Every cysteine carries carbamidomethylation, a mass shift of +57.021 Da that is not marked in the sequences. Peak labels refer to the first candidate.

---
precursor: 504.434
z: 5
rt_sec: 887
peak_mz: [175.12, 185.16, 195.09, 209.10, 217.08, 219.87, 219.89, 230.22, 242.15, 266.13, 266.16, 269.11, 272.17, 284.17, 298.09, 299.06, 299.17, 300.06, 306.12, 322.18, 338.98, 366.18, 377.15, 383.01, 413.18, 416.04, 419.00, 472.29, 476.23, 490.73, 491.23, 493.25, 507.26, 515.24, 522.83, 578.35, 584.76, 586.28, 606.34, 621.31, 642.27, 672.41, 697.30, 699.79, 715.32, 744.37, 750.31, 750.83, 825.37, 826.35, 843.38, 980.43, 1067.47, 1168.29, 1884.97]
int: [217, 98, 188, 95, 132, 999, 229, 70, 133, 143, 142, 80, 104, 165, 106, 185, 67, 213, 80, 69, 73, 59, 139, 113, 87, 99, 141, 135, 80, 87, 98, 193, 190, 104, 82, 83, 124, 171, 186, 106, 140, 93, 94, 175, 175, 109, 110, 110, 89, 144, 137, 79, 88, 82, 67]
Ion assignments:
ion	m/z
y2	284.17
y4	515.24
y5	586.28
y6	715.32
y7	843.38
y8	980.43
y8^2+	490.73
y9	1067.47
y10^2+	584.76
y11^2+	642.27
y12^2+	699.79
y13^2+	750.31
y2-H2O	266.16
y6-H2O	697.30
y7-H2O	825.37
y7-NH3	826.35
int(GHA)	266.13
int(LQG)	299.17
y8^2+ iso1	491.23
Peptide matches: {"GVLQGHAVQETDDTSHQEAACHK": 0.99}
Molecular formula: C102H160N34O39S
Monoisotopic mass: 2517.1303 Da
Bond coverage: 11 of 22
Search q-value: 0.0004
Species: Bos taurus
Precursor neutral mass: 2517.134 Da

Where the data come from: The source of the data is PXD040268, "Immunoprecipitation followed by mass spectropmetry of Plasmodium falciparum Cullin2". Organism of origin: Plasmodium falciparum 3D7. The sample: material: asexual blood-stage parasites (saponin-isolated); genotype: PfCullin-2-cDDHA knock-in (HA-tagged); treatment: bait PfCullin-2-HA; extract: anti-HA immunoprecipitate. Enzyme used for proteolysis: trypsin. Acquisition details: instrument Q Exactive HF, fragmentation HCD.